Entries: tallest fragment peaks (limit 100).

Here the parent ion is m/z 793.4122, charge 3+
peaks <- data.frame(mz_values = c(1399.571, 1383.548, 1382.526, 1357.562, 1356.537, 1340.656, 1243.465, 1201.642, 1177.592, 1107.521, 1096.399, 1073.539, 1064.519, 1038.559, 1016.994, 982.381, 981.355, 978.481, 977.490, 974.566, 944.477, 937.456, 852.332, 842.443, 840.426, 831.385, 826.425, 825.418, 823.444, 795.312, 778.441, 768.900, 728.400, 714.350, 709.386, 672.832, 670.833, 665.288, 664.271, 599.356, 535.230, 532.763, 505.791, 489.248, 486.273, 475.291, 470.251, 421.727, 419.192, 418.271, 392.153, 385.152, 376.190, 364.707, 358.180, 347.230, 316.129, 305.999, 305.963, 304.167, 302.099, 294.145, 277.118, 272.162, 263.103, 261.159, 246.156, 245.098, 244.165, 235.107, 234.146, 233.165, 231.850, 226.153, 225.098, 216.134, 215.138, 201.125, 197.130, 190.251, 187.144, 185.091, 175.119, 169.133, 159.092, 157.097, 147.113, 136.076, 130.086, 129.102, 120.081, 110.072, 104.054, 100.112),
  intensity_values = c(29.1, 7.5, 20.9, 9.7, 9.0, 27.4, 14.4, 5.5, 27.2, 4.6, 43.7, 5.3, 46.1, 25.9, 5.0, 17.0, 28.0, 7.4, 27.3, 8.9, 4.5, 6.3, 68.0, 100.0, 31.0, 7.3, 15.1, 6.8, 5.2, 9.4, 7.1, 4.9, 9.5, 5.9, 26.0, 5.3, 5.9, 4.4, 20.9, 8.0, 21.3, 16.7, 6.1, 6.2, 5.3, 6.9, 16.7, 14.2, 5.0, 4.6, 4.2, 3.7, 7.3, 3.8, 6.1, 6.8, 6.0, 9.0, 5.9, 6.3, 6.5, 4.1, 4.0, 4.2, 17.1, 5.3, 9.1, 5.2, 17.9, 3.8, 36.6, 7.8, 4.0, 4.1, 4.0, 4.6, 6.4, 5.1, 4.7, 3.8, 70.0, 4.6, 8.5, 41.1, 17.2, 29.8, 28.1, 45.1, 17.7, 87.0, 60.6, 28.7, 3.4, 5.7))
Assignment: KPM[Oxidation]IIENPVYISHMSFGALSK - near certain
Calculated mass: 2377.2174 Da | Precursor error: -1.1 ppm | Intensity explained: 57% | Bonds covered: 17 of 20 | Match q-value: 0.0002 | Organism: Clostridioides difficile | Precursor neutral mass: 2377.215 Da | Residues the ladder does not order: K1-P2, M3-I4, S15-F16
Assigned peaks:
| m/z | ion |
|---|---|
| 104.054 | imm M |
| 110.072 | imm H |
| 120.081 | imm F |
| 129.102 | y1-H2O |
| 130.086 | y1-NH3 |
| 136.076 | imm Y |
| 147.113 | y1 |
| 169.133 | int(PV-CO) |
| 197.130 | int(PV) |
| 201.125 | y4-NH3^2 |
| 216.134 | y2-H2O |
| 225.098 | int(SH) |
| 226.153 | b2 |
| 234.146 | y2 |
| 235.107 | int(SF) |
| 272.162 | int(ALS) |
| 347.230 | y3 |
| 358.180 | int(PM[Oxidation]I) |
| 364.707 | b6^2 |
| 418.271 | y4 |
| 421.727 | b7^2 |
| 470.251 | b8^2 |
| 475.291 | y5 |
| 486.273 | b4 |
| 489.248 | y9^2 |
| 532.763 | y10^2 |
| 599.356 | b5 |
| 670.833 | y12^2 |
| 709.386 | y7 |
| 714.350 | int(PM[Oxidation]IIEN) |
| 728.400 | b6 |
| 768.900 | y14^2 |
| 778.441 | b7-CH4SO |
| 825.418 | b7-NH3 |
| 826.425 | b14-H2O^2 |
| 840.426 | y8 |
| 842.443 | b7 |
| 974.566 | b9-CH4SO |
| 977.490 | y9 |
| 1038.559 | b9 |
| 1064.519 | y10 |
| 1177.592 | y11 |
| 1201.642 | b10 |
| 1340.656 | y12 |

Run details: The sample material stems from Clostridioides difficile 630. Experimental condition: strain: 630; material: spores; extract: total spore proteins, urea 8 M. Digested with trypsin. Mass spectrometer: Q Exactive HF. Fragmentation method: HCD.